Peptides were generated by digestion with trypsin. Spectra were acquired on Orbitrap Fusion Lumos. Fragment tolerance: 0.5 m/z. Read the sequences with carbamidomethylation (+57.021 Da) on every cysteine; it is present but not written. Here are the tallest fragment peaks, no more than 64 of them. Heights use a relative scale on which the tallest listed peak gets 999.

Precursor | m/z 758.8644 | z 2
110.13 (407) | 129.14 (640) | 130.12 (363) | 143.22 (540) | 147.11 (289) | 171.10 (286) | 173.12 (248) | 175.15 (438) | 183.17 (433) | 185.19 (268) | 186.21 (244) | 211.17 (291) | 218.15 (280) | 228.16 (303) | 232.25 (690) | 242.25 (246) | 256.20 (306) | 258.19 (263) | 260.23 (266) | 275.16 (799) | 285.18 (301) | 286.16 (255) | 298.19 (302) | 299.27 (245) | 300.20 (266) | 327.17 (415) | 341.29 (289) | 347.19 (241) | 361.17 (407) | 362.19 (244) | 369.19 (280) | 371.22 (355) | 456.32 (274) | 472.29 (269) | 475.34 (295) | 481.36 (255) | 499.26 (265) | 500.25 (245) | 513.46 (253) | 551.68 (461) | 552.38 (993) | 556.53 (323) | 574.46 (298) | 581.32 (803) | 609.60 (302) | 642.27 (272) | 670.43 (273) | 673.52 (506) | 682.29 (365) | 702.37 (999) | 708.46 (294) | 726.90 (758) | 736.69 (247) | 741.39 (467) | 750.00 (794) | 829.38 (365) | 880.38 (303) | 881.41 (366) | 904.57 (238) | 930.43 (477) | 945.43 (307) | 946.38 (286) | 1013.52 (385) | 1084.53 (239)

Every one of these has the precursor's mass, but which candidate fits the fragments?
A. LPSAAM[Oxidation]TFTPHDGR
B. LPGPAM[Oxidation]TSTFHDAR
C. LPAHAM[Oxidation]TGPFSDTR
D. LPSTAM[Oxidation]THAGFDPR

A, namely LPSAAM[Oxidation]TFTPHDGR. Per candidate, the matched b and y ions number 12 for A, 4 for B, 5 for C and 4 for D.

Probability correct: 0.99
Peak assignments: y1 +R at 175.15, y2 +G at 232.25, y3 +D at 347.19, y5 +PH at 581.32, y6 +T at 682.29, y7 +F at 829.38, y8 +T at 930.43, y13^2 at 702.37, b2 +LP at 211.17, b3 +S at 298.19, b4 +A at 369.19, a2 at 183.17, a4 at 341.29, precursor-H2O^2 at 750.00, imm(H) at 110.13